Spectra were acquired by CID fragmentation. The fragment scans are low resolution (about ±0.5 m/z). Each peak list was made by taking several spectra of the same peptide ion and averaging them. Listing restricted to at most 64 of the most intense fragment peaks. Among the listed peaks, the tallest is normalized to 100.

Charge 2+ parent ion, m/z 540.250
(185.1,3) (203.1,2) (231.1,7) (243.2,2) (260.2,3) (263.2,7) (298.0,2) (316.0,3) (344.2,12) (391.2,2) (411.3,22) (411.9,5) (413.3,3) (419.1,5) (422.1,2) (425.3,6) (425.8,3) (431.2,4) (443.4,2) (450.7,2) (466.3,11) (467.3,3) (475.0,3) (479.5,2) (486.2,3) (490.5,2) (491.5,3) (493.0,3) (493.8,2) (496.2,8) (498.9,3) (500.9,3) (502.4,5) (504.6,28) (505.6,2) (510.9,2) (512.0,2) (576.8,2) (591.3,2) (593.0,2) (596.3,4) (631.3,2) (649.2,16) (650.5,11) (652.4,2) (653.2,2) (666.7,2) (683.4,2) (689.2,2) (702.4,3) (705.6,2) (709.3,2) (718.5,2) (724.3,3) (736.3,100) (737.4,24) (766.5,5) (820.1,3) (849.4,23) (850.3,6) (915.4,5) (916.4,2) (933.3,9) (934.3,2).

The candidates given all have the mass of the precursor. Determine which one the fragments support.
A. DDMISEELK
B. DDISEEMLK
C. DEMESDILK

The answer is B, DDISEEMLK. Matched b and y ions per candidate: 8 for A, 12 for B and 4 for C.

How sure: 99%
Assigned peaks: 736.3 y6; 737.4 y6 M+1; 849.4 y7; 649.2 y5; 344.2 b3; 933.3 b8; 231.1 b2; 850.3 y7 M+1; 915.4 b8-H2O; 431.2 b4; 260.2 y2; 689.2 b6; 934.3 b8 M+1; 391.2 y3; 203.1 a2; 916.4 b8-H2O M+1; 631.3 y5-H2O